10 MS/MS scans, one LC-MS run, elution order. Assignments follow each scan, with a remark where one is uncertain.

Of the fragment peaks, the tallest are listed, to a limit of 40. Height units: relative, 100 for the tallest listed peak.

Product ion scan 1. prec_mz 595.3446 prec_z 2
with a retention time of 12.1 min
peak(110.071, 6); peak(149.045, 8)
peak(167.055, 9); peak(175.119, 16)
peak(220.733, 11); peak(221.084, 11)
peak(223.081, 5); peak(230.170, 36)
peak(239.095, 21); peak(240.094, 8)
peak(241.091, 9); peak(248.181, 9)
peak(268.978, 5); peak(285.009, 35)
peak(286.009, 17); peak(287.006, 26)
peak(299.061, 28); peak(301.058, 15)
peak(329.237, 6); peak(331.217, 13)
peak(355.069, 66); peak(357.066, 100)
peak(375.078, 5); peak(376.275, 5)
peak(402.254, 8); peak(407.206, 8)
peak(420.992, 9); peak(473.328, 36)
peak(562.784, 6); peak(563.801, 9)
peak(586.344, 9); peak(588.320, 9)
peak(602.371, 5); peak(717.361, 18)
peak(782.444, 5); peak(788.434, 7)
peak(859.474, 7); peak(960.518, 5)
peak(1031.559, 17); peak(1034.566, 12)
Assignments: [(376.275, "y1"), (473.328, "y2"), (602.371, "y3"), (788.434, "y5"), (859.474, "y6"), (331.217, "b1"), (402.254, "b2"), (588.320, "b4"), (717.361, "b5"), (586.344, "p-18(2+)"), (230.170, "tag ion")]
Rank 1: (tmt)-TAGEEPK(tmt) (99%)
Mods: a TMT 6/10/11-plex tag on the N-terminus and a TMT 6/10/11-plex tag on K7
Molecular formula: C46[13C]8H90N10[15N]2O17
Bonds covered: 5 of 6
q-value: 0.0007

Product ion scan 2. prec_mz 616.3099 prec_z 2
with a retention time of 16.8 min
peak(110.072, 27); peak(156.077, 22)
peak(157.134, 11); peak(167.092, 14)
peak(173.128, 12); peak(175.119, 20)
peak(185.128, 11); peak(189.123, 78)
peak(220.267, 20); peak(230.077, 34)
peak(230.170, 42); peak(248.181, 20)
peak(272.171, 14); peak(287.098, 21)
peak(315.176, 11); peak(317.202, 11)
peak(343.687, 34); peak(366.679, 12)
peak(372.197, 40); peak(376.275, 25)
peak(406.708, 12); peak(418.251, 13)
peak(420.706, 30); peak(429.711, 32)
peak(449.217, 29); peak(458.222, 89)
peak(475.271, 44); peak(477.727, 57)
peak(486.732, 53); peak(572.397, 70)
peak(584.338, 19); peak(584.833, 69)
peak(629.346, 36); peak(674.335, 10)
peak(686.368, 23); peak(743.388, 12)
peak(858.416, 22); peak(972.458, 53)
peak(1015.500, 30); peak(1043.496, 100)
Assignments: [(189.123, "y2"), (317.202, "b1"), (418.251, "b2"), (475.271, "b3"), (629.346, "b5"), (686.368, "b6"), (743.388, "b7"), (858.416, "b8"), (972.458, "b10"), (1043.496, "b11"), (1015.500, "a11"), (230.077, "int(GGD)"), (287.098, "int(GGGD)"), (230.170, "tag ion")]
Rank 1: (tmt)-STGPGGGDGGALG (99%)
Mods: a TMT 6/10/11-plex tag on the N-terminus
Molecular formula: C47[13C]4H83N14[15N]O20
Bonds covered: 9 of 12
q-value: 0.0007

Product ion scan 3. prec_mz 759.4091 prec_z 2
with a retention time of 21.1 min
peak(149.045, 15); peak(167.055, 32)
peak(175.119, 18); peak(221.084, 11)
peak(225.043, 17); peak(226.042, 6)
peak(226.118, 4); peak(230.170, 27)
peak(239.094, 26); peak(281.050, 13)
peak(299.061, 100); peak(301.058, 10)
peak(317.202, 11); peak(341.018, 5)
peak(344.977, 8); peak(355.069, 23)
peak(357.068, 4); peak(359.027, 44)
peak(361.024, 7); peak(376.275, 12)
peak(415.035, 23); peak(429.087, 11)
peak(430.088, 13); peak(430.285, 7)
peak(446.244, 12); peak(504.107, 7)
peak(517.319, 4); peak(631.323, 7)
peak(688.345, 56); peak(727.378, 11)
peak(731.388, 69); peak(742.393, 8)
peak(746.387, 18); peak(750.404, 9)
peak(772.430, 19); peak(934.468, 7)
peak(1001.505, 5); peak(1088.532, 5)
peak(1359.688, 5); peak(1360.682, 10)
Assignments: [(175.119, "y1"), (772.430, "y7"), (1001.505, "y10"), (1088.532, "y11"), (317.202, "b1"), (430.285, "b2"), (517.319, "b3"), (746.387, "b6"), (934.468, "b8"), (750.404, "p-18(2+)"), (230.170, "tag ion")]
Rank 1: (tmt)-SLSGGDTSPQALR (85%)
Mods: a TMT 6/10/11-plex tag on the N-terminus
Molecular formula: C60[13C]4H109N18[15N]O23
Bonds covered: 6 of 12
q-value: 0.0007

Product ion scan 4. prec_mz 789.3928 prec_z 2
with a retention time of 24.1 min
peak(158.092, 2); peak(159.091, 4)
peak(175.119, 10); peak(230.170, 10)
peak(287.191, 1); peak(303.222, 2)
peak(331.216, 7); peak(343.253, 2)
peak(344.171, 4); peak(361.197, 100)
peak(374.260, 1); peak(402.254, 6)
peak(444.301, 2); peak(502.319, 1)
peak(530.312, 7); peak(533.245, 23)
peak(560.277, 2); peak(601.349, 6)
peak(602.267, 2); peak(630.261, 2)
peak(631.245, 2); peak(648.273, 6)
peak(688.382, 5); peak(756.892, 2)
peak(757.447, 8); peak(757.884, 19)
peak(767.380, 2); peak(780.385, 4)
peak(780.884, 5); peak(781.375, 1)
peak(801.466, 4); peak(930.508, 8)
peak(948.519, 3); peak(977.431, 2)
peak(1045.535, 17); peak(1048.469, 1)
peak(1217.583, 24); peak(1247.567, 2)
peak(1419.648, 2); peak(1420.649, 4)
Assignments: [(175.119, "y1"), (361.197, "y2"), (533.245, "y4"), (648.273, "y5"), (977.431, "y8"), (1048.469, "y9"), (1247.567, "y11"), (331.216, "b1"), (402.254, "b2"), (530.312, "b3"), (601.349, "b4"), (688.382, "b5"), (801.466, "b6"), (930.508, "b7"), (1045.535, "b8"), (1217.583, "b10"), (158.092, "y1-17"), (344.171, "y2-17"), (630.261, "y5-18"), (631.245, "y5-17"), (303.222, "a1"), (374.260, "a2"), (502.319, "a3"), (780.385, "p-18(2+)"), (780.884, "p-17(2+)"), (159.091, "imm(W)"), (230.170, "tag ion")]
Rank 1: (tmt)-TAQASLEN(deam)GDWR (99%)
Mods: a TMT 6/10/11-plex tag on the N-terminus and deamidation on N8
Molecular formula: C64[13C]4H105N18[15N]O24
Bonds covered: 10 of 11
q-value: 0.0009

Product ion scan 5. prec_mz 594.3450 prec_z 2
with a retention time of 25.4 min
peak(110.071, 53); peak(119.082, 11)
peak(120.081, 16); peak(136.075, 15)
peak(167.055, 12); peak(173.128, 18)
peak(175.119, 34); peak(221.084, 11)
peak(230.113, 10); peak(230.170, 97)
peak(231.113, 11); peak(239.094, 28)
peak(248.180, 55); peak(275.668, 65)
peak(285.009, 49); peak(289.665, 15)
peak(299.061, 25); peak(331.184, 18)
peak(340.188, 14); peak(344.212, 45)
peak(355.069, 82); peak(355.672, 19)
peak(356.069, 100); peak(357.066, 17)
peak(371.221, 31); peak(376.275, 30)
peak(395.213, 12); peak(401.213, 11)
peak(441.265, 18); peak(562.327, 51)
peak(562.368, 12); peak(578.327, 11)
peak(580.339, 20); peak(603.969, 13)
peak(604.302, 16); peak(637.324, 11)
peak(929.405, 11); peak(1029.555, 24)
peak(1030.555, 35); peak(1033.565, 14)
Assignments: nothing assigned
Rank 1: no peptide assigned

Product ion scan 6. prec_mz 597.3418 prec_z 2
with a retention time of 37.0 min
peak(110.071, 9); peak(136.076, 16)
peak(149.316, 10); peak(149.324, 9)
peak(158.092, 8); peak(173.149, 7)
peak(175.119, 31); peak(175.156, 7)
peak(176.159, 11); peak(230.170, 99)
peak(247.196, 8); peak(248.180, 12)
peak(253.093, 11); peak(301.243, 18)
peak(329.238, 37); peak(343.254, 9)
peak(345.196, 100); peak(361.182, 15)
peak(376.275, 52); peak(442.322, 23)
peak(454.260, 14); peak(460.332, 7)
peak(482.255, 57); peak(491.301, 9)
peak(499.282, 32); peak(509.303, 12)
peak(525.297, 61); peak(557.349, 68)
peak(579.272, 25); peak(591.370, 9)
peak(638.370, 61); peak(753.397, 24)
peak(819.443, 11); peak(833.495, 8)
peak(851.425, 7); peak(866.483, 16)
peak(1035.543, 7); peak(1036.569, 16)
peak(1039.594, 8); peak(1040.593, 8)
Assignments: [(175.119, "y1"), (361.182, "y3"), (851.425, "y7"), (343.254, "b1"), (591.370, "b3"), (833.495, "b5"), (158.092, "y1-17"), (230.170, "tag ion")]
Rank 1: (tmt)-LTFIEGER (55%)

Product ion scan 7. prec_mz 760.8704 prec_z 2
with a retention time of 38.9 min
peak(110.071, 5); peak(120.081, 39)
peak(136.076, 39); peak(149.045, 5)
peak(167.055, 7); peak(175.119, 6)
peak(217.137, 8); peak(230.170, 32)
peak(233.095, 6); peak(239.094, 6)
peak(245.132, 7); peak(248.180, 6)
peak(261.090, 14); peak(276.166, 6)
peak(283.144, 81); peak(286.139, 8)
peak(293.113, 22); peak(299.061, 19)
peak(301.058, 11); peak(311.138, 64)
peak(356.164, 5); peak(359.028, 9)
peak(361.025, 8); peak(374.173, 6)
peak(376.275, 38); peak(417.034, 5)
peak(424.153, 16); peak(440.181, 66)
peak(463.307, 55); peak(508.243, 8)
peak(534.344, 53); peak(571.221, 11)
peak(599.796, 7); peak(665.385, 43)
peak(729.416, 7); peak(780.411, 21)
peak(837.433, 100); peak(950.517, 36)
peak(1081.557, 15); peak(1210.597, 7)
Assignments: [(376.275, "y1"), (463.307, "y2"), (534.344, "y3"), (665.385, "y4"), (780.411, "y5"), (837.433, "y6"), (950.517, "y7"), (1081.557, "y8"), (1210.597, "y9"), (311.138, "b2"), (440.181, "b3"), (571.221, "b4"), (283.144, "a2"), (217.137, "int(ML-28)"), (233.095, "int(EM-28)"), (245.132, "int(ML)"), (261.090, "int(EM)"), (286.139, "int(LGD)"), (293.113, "int(YE)"), (356.164, "int(EML-18)"), (374.173, "int(EML)"), (424.153, "int(YEM)"), (120.081, "imm(F)"), (136.076, "imm(Y)"), (230.170, "tag ion")]
Rank 1: FYEMLGDMASK(tmt) (99%)
Mods: a TMT 6/10/11-plex tag on K11
Molecular formula: C65[13C]4H106N13[15N]O20S2
Bonds covered: 9 of 10
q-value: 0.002

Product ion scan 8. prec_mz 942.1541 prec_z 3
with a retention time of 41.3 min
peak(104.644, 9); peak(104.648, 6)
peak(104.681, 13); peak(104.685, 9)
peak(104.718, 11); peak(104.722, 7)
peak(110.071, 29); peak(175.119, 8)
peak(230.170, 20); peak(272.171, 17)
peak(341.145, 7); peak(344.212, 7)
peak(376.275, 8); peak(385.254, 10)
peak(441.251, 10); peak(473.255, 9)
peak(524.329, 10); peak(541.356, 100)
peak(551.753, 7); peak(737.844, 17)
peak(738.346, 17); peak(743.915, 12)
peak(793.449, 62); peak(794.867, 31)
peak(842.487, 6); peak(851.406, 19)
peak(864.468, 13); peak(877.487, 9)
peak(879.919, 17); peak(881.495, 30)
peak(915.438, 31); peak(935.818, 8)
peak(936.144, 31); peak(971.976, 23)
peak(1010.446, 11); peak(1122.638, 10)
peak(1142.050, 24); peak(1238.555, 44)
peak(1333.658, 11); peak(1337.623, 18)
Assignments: [(175.119, "y1"), (272.171, "y2"), (541.356, "y4"), (881.495, "y7"), (441.251, "y7(2+)"), (1122.638, "y10"), (743.915, "y13(2+)"), (793.449, "y14(2+)"), (344.212, "b1"), (473.255, "b2"), (1010.446, "b6"), (1238.555, "b8"), (1337.623, "b9"), (737.844, "b10(2+)"), (794.867, "b11(2+)"), (851.406, "b12(2+)"), (879.919, "b13(2+)"), (915.438, "b14(2+)"), (971.976, "b15(2+)"), (1142.050, "b18(2+)"), (524.329, "y4-17"), (864.468, "y7-17"), (935.818, "p-18(3+)"), (936.144, "p-17(3+)"), (341.145, "int(PQD)"), (110.071, "imm(H)"), (230.170, "tag ion"), (738.346, "b10(2+) iso1")]
Rank 1: (tmt)-NETFC(cam)ELDVHNLGAIPQDIRPR with an M+1 precursor (99%)
Mods: a TMT 6/10/11-plex tag on the N-terminus and carbamidomethylation on C5
Molecular formula: C119[13C]4H196N35[15N]O38S
Bonds covered: 14 of 21
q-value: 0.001

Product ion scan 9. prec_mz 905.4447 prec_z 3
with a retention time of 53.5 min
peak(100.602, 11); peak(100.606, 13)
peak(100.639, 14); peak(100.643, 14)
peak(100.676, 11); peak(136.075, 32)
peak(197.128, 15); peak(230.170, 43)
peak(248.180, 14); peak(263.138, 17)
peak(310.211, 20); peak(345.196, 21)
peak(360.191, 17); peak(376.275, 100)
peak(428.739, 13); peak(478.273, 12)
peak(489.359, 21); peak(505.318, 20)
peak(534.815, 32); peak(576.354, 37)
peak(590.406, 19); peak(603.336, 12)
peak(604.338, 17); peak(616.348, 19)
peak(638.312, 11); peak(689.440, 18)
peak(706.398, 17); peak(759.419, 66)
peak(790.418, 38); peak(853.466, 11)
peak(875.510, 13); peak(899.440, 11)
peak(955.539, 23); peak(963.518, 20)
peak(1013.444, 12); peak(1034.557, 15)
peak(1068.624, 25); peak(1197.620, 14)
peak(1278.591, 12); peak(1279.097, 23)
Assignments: [(376.275, "y1"), (505.318, "y2"), (576.354, "y3"), (689.440, "y4"), (875.510, "y6"), (345.196, "b1"), (706.398, "b4"), (853.466, "b5"), (899.440, "p-18(3+)"), (230.170, "tag ion")]
Rank 1: (tmt)-DFTLFSGGAGGAEAC(cam)FGEIAEK(tmt) and a sodium ion in place of a proton (+21.982 Da), position not fixed by the fragments (40%)

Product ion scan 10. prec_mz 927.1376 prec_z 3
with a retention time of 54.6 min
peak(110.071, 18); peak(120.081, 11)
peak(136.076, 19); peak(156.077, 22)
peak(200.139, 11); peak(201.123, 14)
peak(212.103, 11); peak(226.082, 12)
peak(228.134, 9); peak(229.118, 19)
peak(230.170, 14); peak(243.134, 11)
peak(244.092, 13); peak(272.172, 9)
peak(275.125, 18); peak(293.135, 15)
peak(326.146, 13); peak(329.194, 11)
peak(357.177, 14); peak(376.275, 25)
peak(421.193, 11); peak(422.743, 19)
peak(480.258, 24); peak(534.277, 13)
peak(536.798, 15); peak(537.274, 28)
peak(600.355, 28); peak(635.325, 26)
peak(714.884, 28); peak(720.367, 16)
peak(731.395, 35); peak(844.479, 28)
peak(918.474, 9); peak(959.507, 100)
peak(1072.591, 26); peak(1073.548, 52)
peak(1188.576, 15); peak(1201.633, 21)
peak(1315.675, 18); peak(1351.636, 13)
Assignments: [(156.077, "y1"), (293.135, "y2"), (421.193, "y3"), (534.277, "y4"), (635.325, "y5"), (1073.548, "y9"), (537.274, "y9(2+)"), (1188.576, "y10"), (1351.636, "y11"), (600.355, "b3"), (731.395, "b4"), (844.479, "b5"), (959.507, "b6"), (1072.591, "b7"), (1201.633, "b8"), (1315.675, "b9"), (275.125, "y2-18"), (200.139, "int(NL-28)"), (201.123, "int(LD-28)"), (212.103, "int(PN)"), (226.082, "int(EN-18)"), (228.134, "int(NL)"), (229.118, "int(LD)"), (243.134, "int(IE)"), (244.092, "int(EN)"), (326.146, "int(PNN)"), (357.177, "int(IEN)"), (480.258, "int(TLQH)"), (110.071, "imm(H)"), (136.076, "imm(Y)"), (230.170, "tag ion")]
Rank 1: (tmt)-IEQMLDIENLYDPNNITLQHH (99%)
Mods: a TMT 6/10/11-plex tag on the N-terminus
Molecular formula: C119[13C]4H192N31[15N]O39S
Bonds covered: 15 of 20
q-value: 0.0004

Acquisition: Taxonomy: Oceanidesulfovibrio marinus. Experimental condition: run type: fraction series; strain: CS1; material: cells. The proteins were cleaved with trypsin. Setup: Q Exactive Plus, HCD.